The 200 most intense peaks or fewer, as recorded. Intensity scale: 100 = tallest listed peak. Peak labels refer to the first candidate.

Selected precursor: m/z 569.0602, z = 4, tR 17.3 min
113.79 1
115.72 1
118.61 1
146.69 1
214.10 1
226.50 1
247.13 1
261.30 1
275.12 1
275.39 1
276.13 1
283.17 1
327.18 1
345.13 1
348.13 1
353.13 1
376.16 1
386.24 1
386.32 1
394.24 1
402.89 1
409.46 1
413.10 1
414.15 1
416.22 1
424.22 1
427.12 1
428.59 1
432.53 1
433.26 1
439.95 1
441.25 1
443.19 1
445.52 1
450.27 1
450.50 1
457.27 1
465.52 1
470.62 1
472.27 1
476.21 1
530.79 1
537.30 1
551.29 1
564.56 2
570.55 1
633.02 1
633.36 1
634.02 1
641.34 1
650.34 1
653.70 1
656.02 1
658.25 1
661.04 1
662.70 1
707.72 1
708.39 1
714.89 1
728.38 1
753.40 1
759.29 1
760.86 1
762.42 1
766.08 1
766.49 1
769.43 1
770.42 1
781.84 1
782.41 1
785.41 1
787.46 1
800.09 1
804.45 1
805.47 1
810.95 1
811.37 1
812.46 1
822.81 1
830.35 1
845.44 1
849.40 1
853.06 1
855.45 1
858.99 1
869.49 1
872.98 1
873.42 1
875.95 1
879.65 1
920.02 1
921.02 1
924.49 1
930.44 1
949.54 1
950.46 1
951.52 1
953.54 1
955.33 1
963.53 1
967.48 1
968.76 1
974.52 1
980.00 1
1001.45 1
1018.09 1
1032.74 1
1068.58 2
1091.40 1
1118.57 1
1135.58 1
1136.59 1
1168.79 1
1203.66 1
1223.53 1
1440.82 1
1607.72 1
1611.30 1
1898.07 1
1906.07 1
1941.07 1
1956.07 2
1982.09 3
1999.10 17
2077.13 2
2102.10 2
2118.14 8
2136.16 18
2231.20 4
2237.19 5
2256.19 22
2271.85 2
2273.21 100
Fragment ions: [(247.13, "a2"), (275.12, "b2"), (276.13, "b2 M+1"), (376.16, "b3"), (394.24, "y6^2"), (472.27, "y7^2"), (537.30, "b10^2"), (564.56, "precursor-18^4"), (633.36, "y16^3"), (769.43, "y6-18"), (770.42, "y6-17"), (787.46, "y6"), (855.45, "y14-18^2"), (949.54, "y16^2"), (1068.58, "y18^2"), (1898.07, "y16"), (1982.09, "y17-17"), (1999.10, "y17"), (2118.14, "y18-18"), (2136.16, "y18"), (2273.21, "precursor")]
Best hit: HHTIGGSRRAAWRRRNTLQ, uncertain, 60%
Measured neutral mass: 2272.212 Da

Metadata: Species of origin: Homo sapiens. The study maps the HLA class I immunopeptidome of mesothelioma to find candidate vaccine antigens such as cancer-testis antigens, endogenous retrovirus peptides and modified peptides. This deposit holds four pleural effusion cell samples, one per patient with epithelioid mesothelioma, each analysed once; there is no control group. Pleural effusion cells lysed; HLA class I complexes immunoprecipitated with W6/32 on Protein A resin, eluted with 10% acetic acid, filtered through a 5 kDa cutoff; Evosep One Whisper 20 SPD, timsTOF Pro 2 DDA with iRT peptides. Take into account that no protease digestion was applied to these peptides. The spectra were recorded on Bruker Daltonics timsTOF series.